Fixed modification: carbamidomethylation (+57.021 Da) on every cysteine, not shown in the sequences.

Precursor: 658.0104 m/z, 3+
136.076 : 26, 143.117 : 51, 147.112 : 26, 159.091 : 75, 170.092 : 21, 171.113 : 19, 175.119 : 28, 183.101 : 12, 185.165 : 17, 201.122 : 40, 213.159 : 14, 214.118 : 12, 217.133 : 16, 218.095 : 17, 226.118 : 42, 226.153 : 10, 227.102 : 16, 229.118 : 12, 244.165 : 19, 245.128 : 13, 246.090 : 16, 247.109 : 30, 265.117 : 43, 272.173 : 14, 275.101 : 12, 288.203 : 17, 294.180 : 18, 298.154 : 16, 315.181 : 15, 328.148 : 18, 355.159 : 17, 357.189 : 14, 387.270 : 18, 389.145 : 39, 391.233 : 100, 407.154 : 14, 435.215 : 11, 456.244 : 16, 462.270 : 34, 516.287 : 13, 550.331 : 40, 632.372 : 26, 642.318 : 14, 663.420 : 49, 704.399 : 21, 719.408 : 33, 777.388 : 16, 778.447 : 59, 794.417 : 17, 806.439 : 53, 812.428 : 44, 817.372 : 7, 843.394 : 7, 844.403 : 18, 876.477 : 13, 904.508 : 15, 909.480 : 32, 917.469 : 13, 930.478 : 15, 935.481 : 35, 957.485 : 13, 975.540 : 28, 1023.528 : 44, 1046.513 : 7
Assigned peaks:
y1: 147.112
y2: 294.180
y3: 391.233
y4: 462.270
y6: 632.372
y7: 719.408
y8: 806.439
y9: 935.481
b2: 171.113
b3: 357.189
b7: 812.428
b8: 909.480
y9-H2O: 917.469
y10-NH3: 1046.513
b7-H2O: 794.417
a2: 143.117
PET internal: 328.148
PQE internal: 355.159
KPET internal: 456.244
immonium W: 159.091
Proposed sequence: GLWKPETPQESSGLAPFK
Reliability: confident, 99%
Elemental formula: C91H138N22O27; Calculated mass: 1971.0102 Da; Error: -0.4 ppm; Bonds covered: 12 of 17; Residues the ladder does not order: G1-L2, K4-T7, G13-L14

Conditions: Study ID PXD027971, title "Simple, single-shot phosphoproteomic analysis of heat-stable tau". Organisms in this study: Macaca mulatta and Rattus norvegicus. Sample details: material: dorsolateral prefrontal cortex; time: 19.5 years of age; age group: aged, low tau phosphorylation; extract: heat-stable fraction, total lysate (unenriched). Proteins were cut into peptides with trypsin. Which instrument? Q Exactive.